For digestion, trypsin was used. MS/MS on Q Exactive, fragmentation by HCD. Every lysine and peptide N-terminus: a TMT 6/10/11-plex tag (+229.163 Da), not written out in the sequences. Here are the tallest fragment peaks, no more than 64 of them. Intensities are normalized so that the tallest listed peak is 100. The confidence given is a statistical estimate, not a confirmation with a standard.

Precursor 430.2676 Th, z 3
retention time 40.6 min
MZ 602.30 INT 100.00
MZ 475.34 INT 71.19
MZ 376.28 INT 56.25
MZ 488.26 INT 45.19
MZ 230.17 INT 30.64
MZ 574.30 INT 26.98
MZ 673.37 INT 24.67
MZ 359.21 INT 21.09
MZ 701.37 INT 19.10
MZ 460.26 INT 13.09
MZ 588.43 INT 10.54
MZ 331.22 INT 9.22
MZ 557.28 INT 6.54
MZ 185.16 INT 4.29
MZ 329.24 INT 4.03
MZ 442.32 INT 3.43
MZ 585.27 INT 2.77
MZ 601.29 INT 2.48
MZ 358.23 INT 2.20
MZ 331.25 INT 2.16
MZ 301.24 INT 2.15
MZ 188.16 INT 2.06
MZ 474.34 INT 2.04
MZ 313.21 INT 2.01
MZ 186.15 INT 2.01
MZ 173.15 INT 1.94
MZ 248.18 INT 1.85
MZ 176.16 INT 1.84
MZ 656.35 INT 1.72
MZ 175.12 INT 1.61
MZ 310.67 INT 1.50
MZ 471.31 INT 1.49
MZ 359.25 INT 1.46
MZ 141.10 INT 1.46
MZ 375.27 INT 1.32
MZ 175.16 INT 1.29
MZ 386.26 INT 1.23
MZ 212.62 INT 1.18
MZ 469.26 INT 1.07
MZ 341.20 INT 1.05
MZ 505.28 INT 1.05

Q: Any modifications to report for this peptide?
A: Negative.

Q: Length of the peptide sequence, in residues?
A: 7 residues.

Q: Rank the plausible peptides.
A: EDQVLVK - probable, 95%

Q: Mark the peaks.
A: {"230.17": "tag ion", "331.22": "a1", "359.21": "b1", "359.25": "y1-NH3", "376.28": "y1", "475.34": "y2", "574.30": "a3", "585.27": "b3-NH3", "588.43": "y3", "602.30": "b3", "673.37": "a4", "701.37": "b4"}

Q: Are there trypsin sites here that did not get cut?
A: Count: 0.

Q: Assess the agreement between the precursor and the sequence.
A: The error is +0.4 ppm, given a calculated m/z of 430.2674.